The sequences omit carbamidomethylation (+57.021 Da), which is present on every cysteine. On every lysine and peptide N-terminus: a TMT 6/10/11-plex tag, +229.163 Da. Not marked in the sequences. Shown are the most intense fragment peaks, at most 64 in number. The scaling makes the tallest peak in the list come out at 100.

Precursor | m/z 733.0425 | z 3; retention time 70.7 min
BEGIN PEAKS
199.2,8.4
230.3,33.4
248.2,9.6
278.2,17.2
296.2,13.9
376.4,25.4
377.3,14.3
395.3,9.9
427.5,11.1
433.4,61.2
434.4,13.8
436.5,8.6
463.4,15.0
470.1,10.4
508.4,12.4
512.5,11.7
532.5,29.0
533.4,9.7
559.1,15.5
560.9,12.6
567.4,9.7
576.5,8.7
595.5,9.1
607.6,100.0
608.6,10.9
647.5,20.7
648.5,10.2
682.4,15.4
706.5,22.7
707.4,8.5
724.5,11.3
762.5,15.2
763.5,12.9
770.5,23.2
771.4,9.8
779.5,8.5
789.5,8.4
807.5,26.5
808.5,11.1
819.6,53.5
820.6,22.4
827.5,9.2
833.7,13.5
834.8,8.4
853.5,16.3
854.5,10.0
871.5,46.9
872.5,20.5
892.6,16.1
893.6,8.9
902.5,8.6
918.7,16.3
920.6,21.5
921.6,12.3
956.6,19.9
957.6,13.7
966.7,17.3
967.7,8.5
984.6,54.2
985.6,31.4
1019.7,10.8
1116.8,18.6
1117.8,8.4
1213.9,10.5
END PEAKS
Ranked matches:
  DYM[Oxidation]DTLPPTVGDDVGK, 0.99
Elemental formula: C90[13C]8H155N19[15N]2O33S
Theoretical neutral mass: 2196.1026 Da
Precursor error: +1.4 ppm
Explained intensity: 61%
Bond coverage: 13 of 15
Organism: Homo sapiens
Residues whose order the peaks leave open: D1-Y2, M3-D4
Assigned peaks:
mz,ion
376.4,y1
433.4,y2
532.5,y3
647.5,y4
762.5,y5
819.6,y6
918.7,y7
1019.7,y8
1116.8,y9
559.1,y9++
1213.9,y10
607.6,y10++
508.4,b2
770.5,b4
871.5,b5
984.6,b6
833.7,b13++
853.5,b5-H2O
902.5,b15-H2O++
956.6,a6
434.4,y2 M+1
533.4,y3 M+1
648.5,y4 M+1
771.4,b4 M+1
820.6,y6 M+1
854.5,b5-H2O M+1
872.5,b5 M+1
985.6,b6 M+1
1117.8,y9 M+1

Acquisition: Species: Homo sapiens. Enzyme: trypsin. Data were collected with HCD fragmentation on Orbitrap Fusion. MS2 resolution: low (0.5 m/z tolerance).